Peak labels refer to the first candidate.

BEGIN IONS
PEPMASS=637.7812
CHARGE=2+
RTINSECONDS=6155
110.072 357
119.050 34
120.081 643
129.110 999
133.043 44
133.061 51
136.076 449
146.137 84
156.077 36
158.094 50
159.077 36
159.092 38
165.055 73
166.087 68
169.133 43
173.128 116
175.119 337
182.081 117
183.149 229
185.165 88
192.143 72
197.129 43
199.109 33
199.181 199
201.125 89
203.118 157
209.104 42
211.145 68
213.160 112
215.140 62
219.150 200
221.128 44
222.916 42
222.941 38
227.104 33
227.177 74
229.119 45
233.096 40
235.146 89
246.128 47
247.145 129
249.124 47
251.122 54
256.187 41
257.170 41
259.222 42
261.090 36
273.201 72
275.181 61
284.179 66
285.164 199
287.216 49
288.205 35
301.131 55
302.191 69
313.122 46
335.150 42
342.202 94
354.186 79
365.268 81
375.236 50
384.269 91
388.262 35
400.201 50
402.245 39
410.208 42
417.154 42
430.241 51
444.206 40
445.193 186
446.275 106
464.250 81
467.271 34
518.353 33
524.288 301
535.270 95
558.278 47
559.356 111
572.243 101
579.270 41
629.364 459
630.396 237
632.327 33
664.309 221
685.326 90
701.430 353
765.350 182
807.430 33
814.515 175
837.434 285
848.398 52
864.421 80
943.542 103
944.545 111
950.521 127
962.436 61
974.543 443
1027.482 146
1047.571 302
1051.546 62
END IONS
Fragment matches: {"y1": 182.081, "y2": 313.122, "b2": 159.077, "b5": 572.243, "b6": 685.326, "b7": 848.398, "b8": 962.436, "imm. H": 110.072, "imm. F": 120.081, "imm. Y": 136.076}
First choice: ASFHELYNMY
Chance of being right: 0.65

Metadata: The sample derives from Homo sapiens. Postmortem brain regions affected in the limbic stage of Alzheimer's disease (Braak III-IV) were compared with control brains by global proteomics, acetylation stoichiometry and phosphoproteomics. The regions are total hippocampus, CA1, entorhinal cortex and perirhinal cortex. Only 7 runs are deposited here, all from Alzheimer's disease tissue, mostly phosphoproteome runs. Experimental condition: material: brain tissue, entorhinal cortex; clinical group: Alzheimer's disease (Braak stage III-IV); extract: NAS-d3 chemical acetylation, unenriched peptides (global proteome and acetylome). The peptides result from digestion with trypsin. Measured on Q Exactive HF (HCD).